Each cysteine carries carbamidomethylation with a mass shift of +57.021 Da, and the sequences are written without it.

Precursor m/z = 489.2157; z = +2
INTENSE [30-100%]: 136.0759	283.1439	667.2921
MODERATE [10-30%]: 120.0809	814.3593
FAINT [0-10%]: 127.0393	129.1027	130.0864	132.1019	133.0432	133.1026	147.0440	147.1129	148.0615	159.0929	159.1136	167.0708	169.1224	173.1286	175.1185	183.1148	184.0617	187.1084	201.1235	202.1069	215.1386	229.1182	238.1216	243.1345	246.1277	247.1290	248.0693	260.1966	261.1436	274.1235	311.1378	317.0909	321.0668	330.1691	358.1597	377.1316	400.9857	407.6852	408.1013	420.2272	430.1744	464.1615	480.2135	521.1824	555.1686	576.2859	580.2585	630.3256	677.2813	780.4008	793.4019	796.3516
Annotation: y1 at 147.11 | y2 at 260.20 | y3 at 420.23 | y4 at 580.26 | y5 at 667.29 | y6 at 814.36 | y6++ at 407.69 | b2 at 311.14 | y1-H2O at 129.10 | y1-NH3 at 130.09 | y6-H2O at 796.35 | a2 at 283.14 | prec-H2O++ at 480.21 | internal CL-CO at 246.13 | internal SC at 248.07 | internal CL at 274.12 | internal CC at 321.07 | internal SCC at 408.10 | internal SCCL at 521.18 | internal FSCC at 555.17 | immonium F at 120.08 | immonium C(cam) at 133.04 | immonium Y at 136.08
Best match: YFSCCLK 0.99
Chemical formula: C43H64N10O12S2
Error: +2.2 ppm
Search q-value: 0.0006
From protein: DNA, SC003 (AO090003000833, Q2UKF1)
Position in protein: 77-83
Neutral mass: 976.417 Da
Stretches of unproven order: none

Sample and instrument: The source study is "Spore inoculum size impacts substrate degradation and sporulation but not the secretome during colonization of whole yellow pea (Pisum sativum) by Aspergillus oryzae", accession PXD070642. Species in the dataset: Lathyrus oleraceus and Aspergillus oryzae RIB40. Conditions of this sample: material: aqueous extract of colonized pea; time: 7 days; medium: whole yellow pea (solid-state fermentation). The protease used was trypsin. Measured on Orbitrap Exploris 480.